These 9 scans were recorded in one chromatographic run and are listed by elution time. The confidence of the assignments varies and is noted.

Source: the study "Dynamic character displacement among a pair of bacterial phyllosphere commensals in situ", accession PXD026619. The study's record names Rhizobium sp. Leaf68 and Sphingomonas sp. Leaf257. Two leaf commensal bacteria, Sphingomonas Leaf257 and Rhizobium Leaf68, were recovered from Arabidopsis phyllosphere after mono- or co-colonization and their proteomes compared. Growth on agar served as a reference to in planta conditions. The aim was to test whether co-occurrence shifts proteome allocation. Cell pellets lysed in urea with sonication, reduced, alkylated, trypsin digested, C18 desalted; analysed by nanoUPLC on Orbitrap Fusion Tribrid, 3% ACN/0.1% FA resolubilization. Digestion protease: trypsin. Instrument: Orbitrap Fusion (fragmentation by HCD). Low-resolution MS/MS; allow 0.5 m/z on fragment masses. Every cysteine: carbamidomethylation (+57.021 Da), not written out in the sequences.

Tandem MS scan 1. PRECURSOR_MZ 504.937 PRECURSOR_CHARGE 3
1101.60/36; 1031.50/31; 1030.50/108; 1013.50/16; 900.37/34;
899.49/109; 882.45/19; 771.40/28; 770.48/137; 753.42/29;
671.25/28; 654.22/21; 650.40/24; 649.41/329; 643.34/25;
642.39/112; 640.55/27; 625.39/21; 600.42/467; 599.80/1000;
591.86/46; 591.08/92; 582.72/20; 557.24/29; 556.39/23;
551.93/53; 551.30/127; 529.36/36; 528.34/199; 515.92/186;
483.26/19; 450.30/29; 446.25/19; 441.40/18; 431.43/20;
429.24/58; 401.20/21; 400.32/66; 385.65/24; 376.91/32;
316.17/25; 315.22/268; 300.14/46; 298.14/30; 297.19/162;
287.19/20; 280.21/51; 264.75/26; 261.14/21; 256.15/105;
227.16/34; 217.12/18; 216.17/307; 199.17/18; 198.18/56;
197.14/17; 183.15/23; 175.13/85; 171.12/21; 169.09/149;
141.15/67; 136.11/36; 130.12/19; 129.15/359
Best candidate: SKVPAMEQNPQKR
Match probability: 0.99
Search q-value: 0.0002; Precursor neutral mass: 1511.789 Da; Order taken from the database: S1-K2, P10-K12
Peak annotations:
mz,ion
175.13,y1
198.18,b2-18
216.17,b2
264.75,y4^2
297.19,b3-18
315.22,b3
385.65,y6^2
450.30,y7^2
483.26,b5
515.92,y8^2
528.34,y4
529.36,y4 iso1
551.30,y9^2
591.08,y10-18^2
599.80,y10^2
625.39,y5-17
642.39,y5
643.34,y5 iso1
649.41,y11^2
753.42,y6-17
770.48,y6
771.40,y6 iso1
899.49,y7
900.37,y7 iso1
1030.50,y8
1031.50,y8 iso1
1101.60,y9

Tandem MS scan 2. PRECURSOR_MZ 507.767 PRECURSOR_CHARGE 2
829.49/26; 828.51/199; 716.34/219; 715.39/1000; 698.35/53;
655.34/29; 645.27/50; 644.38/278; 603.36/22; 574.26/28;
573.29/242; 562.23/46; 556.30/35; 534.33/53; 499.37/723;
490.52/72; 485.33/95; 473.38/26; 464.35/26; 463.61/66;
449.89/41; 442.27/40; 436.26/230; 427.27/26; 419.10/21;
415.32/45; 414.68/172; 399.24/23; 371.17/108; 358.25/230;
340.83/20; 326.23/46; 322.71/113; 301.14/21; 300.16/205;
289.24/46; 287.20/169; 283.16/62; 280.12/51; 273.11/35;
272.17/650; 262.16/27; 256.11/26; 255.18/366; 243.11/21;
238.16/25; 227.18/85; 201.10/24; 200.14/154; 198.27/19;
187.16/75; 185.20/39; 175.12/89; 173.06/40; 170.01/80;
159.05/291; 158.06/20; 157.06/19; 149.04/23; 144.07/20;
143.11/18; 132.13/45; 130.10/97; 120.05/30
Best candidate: WLAAHFNR
Match probability: 0.99
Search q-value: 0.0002; Precursor neutral mass: 1013.519 Da; Order taken from the database: none
Peak annotations:
mz,ion
120.05,imm(F)
157.06,y1-18
158.06,y1-17
175.12,y1
272.17,a2
287.20,y4^2
289.24,y2
300.16,b2
322.71,y5^2
358.25,y6^2
371.17,b3
414.68,y7^2
436.26,y3
442.27,b4
556.30,y4-17
573.29,y4
574.26,y4 iso1
644.38,y5
645.27,y5 iso1
715.39,y6
716.34,y6 iso1
828.51,y7
829.49,y7 iso1

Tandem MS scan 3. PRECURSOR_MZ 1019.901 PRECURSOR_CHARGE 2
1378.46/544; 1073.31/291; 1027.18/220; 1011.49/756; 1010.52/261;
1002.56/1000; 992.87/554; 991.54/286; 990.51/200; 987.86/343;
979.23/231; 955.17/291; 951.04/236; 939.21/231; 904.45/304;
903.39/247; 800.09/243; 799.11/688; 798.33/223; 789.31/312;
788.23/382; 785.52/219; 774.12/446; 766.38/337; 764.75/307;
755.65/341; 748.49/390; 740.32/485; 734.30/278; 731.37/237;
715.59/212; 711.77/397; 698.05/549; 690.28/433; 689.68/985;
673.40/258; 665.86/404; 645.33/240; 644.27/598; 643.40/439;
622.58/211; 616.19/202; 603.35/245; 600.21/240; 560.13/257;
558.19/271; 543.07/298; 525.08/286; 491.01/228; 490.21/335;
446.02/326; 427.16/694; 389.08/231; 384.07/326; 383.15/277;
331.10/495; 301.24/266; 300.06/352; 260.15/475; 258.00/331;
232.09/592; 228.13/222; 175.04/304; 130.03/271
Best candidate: CVADNTPCMSDVMMHDR
Match probability: 0.99
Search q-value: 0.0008; Precursor neutral mass: 2037.787 Da; Order taken from the database: C1-V2, P7-M9, V12-M13, H15-D16
Peak annotations:
mz,ion
175.04,y1
232.09,a2
260.15,b2
331.10,b3
427.16,y3
446.02,b4
543.07,b5-17
558.19,y4
560.13,b5
644.27,b6-17
645.33,b6-17 iso1
689.68,y11^2
731.37,y12-18^2
740.32,b7-18 or y12^2
788.23,y6
903.39,y7
990.51,y8
1378.46,y11

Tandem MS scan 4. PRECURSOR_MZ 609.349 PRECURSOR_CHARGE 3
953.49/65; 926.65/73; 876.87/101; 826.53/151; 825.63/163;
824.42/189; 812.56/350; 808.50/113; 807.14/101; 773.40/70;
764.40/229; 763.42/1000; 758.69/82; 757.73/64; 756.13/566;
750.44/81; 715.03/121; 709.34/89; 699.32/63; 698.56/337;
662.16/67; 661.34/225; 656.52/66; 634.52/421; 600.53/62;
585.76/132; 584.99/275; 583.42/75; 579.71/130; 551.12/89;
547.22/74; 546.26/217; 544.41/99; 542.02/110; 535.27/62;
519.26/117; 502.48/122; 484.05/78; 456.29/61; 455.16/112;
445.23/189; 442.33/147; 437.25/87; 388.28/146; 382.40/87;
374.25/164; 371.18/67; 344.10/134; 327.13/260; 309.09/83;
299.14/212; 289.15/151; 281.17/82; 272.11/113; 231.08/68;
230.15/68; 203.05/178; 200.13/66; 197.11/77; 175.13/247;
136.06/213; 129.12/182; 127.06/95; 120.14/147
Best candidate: AMIDKVVADRAPVAITR
Match probability: 0.99
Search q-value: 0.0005; Precursor neutral mass: 1825.025 Da; Order taken from the database: A1-M2, K5-V6, A8-A11, P12-T16
Peak annotations:
mz,ion
175.13,y1
203.05,b2
371.18,y3-18
442.33,y8^2 or y4-18
535.27,y10^2
584.99,y11^2
634.52,y12^2 or b12^2
656.52,y6
698.56,y13^2
709.34,y7-18
756.13,y14^2
812.56,y15^2

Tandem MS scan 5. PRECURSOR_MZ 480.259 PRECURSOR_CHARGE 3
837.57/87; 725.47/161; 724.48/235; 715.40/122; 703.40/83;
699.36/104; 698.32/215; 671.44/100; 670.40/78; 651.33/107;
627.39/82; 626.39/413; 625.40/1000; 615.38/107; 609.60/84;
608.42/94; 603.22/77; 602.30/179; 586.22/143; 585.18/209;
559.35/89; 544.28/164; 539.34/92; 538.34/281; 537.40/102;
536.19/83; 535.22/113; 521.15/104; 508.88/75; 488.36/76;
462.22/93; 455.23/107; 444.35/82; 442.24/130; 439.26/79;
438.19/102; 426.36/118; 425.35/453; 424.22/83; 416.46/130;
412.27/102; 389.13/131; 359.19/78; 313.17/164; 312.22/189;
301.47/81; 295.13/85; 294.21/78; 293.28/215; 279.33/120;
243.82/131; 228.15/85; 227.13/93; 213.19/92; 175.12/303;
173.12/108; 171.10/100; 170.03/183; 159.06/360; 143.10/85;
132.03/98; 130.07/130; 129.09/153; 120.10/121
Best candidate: WGPNM[Oxidation]LVSILHR
Match probability: 0.99
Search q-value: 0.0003; Precursor neutral mass: 1437.755 Da; Order taken from the database: W1-N4
Peak annotations:
mz,ion
159.06,imm(W)
175.12,y1
213.19,y3^2
312.22,y2
425.35,y3
426.36,y3 iso1
438.19,b4-17
455.23,b4
538.34,y4
539.34,y4 iso1
602.30,b5
603.22,b5 iso1
608.42,y5-17
625.40,y5
626.39,y5 iso1
715.40,b6
724.48,y6
837.57,y7

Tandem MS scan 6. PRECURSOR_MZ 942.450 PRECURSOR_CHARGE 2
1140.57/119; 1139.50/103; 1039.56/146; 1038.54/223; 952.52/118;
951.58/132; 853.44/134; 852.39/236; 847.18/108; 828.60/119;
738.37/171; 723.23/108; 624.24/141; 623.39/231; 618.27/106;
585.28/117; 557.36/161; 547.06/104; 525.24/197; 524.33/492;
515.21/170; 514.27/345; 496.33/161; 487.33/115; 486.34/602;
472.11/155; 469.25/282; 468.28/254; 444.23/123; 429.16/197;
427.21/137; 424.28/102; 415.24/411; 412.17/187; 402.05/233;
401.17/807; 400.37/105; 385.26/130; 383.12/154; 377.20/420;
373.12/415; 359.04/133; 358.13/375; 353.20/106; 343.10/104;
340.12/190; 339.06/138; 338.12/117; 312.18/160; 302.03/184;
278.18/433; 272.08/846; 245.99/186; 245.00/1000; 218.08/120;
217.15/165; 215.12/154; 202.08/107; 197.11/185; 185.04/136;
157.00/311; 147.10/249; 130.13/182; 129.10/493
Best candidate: GVDEIACTSVNDVFVMK
Match probability: 0.99
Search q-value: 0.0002; Precursor neutral mass: 1882.885 Da; Order taken from the database: G1-V2
Peak annotations:
mz,ion
129.10,a2
147.10,y1
157.00,b2
272.08,b3
278.18,y2
377.20,y3
383.12,b4-18
401.17,b4
402.05,b4 iso1
496.33,b5-18
514.27,b5
524.33,y4
525.24,y4 iso1
557.36,a6
585.28,b6
623.39,y5
738.37,y6
852.39,y7
853.44,y7 iso1
951.58,y8
1038.54,y9
1039.56,y9 iso1
1139.50,y10

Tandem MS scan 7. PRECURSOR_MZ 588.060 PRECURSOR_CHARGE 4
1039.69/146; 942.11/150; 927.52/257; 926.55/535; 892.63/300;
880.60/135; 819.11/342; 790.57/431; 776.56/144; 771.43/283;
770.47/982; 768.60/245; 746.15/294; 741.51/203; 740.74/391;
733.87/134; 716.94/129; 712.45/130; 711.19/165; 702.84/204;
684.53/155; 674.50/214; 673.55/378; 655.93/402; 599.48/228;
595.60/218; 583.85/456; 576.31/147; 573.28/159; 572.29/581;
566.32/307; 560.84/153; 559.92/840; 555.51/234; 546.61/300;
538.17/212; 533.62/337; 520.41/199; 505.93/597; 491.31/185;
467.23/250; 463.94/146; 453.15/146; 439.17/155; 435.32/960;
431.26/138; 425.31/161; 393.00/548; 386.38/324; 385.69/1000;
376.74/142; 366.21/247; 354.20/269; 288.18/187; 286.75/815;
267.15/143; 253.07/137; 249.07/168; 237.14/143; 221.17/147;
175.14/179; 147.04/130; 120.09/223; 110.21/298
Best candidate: ISEHVFTMLDHIGVPTHFIR
Match probability: 0.99
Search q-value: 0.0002; From protein: Phosphoribosylaminoimidazole-succinocarboxamide synthase (purC, A0A147I058); Precursor neutral mass: 2348.211 Da; Order taken from the database: I1-H4, L9-D10
Peak annotations:
mz,ion
110.21,imm(H)
120.09,imm(F)
175.14,y1
286.75,y4^2
288.18,y2
393.00,y10^3
435.32,y3
463.94,y8^2
467.23,b4
520.41,y9^2
546.61,y14^3
559.92,b15^3
566.32,b5
572.29,y4
573.28,y4 iso1
583.85,precursor-18^4
595.60,y15^3
655.93,b11^2
673.55,y5
674.50,y5 iso1
702.84,y12^2
712.45,b12^2
740.74,b13^2
768.60,y13^2
770.47,y6
771.43,y6 iso1
790.57,b14^2
819.11,y14^2
880.60,b16-18^2
892.63,y15^2
926.55,y8
927.52,y8 iso1
942.11,y16^2
1039.69,y9

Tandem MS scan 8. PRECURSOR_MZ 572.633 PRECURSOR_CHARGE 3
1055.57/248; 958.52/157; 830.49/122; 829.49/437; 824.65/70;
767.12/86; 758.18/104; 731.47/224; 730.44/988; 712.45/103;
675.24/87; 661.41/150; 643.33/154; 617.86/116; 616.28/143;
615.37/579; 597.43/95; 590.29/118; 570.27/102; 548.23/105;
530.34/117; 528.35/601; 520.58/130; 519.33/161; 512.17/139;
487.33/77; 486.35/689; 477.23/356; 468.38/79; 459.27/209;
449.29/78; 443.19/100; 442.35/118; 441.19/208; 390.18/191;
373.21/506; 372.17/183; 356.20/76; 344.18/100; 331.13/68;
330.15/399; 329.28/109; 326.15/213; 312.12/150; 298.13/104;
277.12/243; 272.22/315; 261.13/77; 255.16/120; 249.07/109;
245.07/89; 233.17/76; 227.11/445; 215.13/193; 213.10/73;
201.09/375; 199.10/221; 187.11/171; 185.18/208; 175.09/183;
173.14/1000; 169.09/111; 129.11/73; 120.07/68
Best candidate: SIEFIAPEVDELTPR
Match probability: 0.99
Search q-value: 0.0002; Precursor neutral mass: 1714.877 Da; Order taken from the database: S1-I2
Peak annotations:
mz,ion
120.07,imm(F)
173.14,a2
175.09,y1
187.11,y3^2
201.09,b2
255.16,y2-17
272.22,y2
312.12,b3-18
330.15,b3
356.20,y3-17
373.21,y3
449.29,a4
459.27,b4-18
468.38,y4-18
477.23,b4
486.35,y4
487.33,y4 iso1
519.33,y9-18^2
528.35,y9^2
590.29,b5
615.37,y5
616.28,y5 iso1
643.33,b6-18
661.41,b6
730.44,y6
731.47,y6 iso1
829.49,y7
830.49,y7 iso1
958.52,y8
1055.57,y9

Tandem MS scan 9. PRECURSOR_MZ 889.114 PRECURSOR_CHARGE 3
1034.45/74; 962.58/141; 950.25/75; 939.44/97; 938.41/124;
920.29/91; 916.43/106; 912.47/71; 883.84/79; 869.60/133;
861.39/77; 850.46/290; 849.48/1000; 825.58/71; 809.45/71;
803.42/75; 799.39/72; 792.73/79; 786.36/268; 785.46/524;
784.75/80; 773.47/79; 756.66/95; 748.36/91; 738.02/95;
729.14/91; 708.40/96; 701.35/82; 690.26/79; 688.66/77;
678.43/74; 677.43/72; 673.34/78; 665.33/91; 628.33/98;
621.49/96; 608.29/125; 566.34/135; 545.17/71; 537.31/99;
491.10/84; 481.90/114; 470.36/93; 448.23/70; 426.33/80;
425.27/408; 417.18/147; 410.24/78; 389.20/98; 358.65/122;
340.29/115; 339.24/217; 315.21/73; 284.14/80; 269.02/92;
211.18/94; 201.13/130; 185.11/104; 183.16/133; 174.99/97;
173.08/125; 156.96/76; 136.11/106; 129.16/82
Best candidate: TVTDAGYTEPTPIQASAIPSVLM[Oxidation]MR
Match probability: 0.50
Other contenders: TVTDAGYTEPTPIQASAIPSVLMM[Oxidation]R [0.40]
These differ only in where the modification sits.
From protein: DEAD/DEAH box helicase (N4G62_05010, A0ABU5LN91); Precursor neutral mass: 2664.320 Da
Peak annotations (best match):
mz,ion
136.11,imm(Y)
173.08,a2
174.99,y1
183.16,b2-18
201.13,b2
389.20,a4
417.18,b4
425.27,y7^2
481.90,y8^2
545.17,b6
566.34,y4
608.29,b12-18^2
665.33,y5
690.26,b7-18
738.02,b14^2
773.47,b15^2
809.45,b8
849.48,y7
850.46,y7 iso1
938.41,b9
962.58,y8